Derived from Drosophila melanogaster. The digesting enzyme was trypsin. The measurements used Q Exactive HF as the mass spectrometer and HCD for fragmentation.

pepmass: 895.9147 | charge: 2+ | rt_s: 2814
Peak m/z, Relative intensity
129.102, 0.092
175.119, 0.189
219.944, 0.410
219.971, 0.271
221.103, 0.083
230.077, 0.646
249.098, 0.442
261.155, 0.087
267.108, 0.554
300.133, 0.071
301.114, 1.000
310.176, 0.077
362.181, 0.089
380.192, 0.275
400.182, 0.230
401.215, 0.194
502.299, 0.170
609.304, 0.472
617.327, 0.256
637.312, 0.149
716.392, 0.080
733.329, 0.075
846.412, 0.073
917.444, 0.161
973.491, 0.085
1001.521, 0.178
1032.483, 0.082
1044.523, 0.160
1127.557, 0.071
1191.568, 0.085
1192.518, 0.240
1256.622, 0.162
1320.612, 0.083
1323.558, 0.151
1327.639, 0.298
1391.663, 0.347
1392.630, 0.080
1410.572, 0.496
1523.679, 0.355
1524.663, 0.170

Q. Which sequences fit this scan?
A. NDAVAEM[Oxidation]AEQVDQLNK, near certain, 99%

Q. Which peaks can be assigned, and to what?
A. 301.114 -> b3, 230.077 -> b2, 1391.663 -> y12, 617.327 -> y5, 400.182 -> b4, 502.299 -> y4, 1044.523 -> y9, 129.102 -> y1-H2O, 261.155 -> y2, 1191.568 -> y10, 973.491 -> y8, 1320.612 -> y11, 716.392 -> y6

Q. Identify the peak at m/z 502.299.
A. You are looking at y4 at m/z 502.299, which corresponds to the last 4 residues (QLNK), charge 1+.

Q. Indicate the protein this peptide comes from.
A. Myosin heavy chain, muscle (Mhc, P05661), residues 1196 to 1211 (other genes whose proteins hold it: 1).